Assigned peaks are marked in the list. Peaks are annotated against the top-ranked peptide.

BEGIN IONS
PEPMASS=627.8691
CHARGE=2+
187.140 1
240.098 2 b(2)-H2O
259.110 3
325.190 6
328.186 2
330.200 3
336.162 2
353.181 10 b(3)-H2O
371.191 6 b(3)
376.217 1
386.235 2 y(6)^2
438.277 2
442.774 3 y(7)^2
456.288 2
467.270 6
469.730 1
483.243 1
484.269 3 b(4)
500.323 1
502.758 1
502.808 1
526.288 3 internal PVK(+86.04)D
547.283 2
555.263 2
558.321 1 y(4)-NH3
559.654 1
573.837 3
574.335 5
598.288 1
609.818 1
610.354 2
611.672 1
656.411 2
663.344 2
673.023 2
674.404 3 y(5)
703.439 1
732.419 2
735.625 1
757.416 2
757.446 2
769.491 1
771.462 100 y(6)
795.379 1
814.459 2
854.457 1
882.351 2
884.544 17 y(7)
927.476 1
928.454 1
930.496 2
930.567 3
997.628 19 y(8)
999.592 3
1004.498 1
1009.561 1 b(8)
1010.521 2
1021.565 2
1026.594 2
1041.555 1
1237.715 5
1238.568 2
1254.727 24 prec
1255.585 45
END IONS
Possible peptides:
* EQLLPVK(+86.04)DVK (70%)
* EQLLPVKDVK(+86.04) (15%)
Observed mass: 1253.724 Da

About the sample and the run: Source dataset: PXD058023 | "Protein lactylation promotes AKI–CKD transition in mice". The analysed material came from Mus musculus. Digested with trypsin. Which instrument? timsTOF Pro. Where isotope peaks gave a fragment's charge, it was converted to its singly charged m/z.